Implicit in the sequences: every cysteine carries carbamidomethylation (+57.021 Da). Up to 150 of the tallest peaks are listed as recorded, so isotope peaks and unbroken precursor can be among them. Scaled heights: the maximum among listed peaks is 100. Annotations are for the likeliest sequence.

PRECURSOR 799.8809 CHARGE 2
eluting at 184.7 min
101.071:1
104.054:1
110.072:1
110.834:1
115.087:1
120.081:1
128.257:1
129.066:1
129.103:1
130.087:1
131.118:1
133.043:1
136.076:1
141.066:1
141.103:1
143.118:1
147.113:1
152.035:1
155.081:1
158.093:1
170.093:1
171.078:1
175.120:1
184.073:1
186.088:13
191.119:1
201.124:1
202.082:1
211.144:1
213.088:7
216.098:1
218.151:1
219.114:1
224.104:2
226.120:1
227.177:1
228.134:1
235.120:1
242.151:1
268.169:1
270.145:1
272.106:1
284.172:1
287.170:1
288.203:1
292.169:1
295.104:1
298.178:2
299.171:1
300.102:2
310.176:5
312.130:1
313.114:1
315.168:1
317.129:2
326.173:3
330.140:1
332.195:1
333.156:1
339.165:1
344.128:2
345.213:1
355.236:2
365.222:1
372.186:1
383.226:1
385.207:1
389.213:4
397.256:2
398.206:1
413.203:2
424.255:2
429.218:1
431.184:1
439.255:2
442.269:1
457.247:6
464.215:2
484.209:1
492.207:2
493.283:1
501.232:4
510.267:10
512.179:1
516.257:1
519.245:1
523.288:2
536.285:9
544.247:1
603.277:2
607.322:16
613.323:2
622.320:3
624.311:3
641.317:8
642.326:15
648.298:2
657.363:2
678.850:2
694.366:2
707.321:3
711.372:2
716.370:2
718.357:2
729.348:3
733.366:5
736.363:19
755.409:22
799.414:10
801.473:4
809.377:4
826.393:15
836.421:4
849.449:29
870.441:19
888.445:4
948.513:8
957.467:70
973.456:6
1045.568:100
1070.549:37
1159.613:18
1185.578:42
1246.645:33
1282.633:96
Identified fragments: 147.11 y1; 310.18 y2; 457.25 y3; 642.33 y5; 755.41 y6; 870.44 y7; 957.47 y8; 1070.55 y9; 1185.58 y10; 1282.63 y11; 186.09 b2; 317.13 b3; 129.10 y1-H2O; 130.09 y1-NH3; 300.10 b3-NH3; 512.18 b5-NH3; 158.09 a2; 191.12 internal AF-CO; 201.12 internal IS; 213.09 internal PD; 219.11 internal AF; 228.13 internal LN; 299.17 internal LNA; 326.17 internal PDI; 333.16 internal NAF; 344.13 internal MPD; 413.20 internal PDIS; 641.32 internal PDISDL; 104.05 immonium M; 120.08 immonium F; 136.08 immonium Y
Rank 1: ANMPDISDLNAFYK (confident, 99%)
Calculated mass: 1597.7446 Da | Error: +1.6 ppm | Backbone bonds with an ion: 11 of 13 | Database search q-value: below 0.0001 | Precursor neutral mass: 1597.747 Da | Order not fixed by the main ion series: A1-N2, N10-A11

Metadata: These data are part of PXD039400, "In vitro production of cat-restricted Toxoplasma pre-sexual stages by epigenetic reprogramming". The study covers Homo sapiens and Toxoplasma gondii RH. Experimental condition: strain: RH AP2XII-1 mAID / AP2XI-2 mAID; material: infected human foreskin fibroblast cells; genotype: AP2XII-1 and AP2XI-2 conditional double knockdown (auxin-inducible degron); treatment: indole-3-acetic acid (AP2 depletion); time: 48 h; medium: DMEM with 10% fetal bovine serum. The proteins were cleaved with trypsin. MS instrument: Q Exactive HF.